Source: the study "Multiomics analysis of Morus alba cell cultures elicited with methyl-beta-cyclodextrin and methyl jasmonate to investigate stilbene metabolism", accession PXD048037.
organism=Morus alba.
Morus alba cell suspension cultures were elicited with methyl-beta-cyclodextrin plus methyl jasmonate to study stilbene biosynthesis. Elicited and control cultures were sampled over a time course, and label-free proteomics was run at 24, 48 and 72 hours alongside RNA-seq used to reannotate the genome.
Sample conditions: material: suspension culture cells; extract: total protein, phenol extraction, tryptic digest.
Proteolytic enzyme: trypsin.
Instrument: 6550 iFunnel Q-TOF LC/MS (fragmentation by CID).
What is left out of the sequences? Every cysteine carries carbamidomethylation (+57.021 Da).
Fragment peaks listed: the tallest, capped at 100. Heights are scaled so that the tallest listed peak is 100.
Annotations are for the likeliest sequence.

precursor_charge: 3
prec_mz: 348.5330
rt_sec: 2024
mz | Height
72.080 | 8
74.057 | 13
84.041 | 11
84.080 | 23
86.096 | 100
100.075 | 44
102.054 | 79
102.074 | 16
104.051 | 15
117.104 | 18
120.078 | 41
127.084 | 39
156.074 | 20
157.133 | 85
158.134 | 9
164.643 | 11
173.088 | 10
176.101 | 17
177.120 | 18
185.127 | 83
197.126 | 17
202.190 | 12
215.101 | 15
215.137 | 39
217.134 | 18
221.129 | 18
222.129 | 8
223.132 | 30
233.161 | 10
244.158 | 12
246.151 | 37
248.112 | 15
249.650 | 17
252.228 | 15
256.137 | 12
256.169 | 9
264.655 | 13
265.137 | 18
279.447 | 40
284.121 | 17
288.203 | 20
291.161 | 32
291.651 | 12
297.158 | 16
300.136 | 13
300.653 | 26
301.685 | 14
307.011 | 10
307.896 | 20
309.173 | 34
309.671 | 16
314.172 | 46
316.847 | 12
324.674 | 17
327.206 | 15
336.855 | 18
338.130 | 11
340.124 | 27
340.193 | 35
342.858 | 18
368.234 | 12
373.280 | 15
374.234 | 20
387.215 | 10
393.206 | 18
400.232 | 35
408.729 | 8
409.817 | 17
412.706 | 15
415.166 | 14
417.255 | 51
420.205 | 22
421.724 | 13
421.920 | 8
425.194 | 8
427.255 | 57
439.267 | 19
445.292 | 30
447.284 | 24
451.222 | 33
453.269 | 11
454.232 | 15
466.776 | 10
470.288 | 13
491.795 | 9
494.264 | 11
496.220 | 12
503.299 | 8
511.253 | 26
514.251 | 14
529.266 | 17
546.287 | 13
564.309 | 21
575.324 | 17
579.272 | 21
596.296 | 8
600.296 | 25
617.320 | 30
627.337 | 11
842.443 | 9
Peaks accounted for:
417.26 → y3
309.17 → y5²⁺
185.13 → b2
314.17 → b3
427.26 → b4
627.34 → b6
400.23 → y3-NH3
265.14 → y4-NH3²⁺
842.44 → y7-NH3
421.72 → y7-NH3²⁺
157.13 → a2
342.86 → precursor-NH3³⁺
86.10 → Imm-L/I
Peptide candidates:
  ALEIAEK(carb)AR, 0.80
  other, 0.20
Measured neutral mass: 1042.577 Da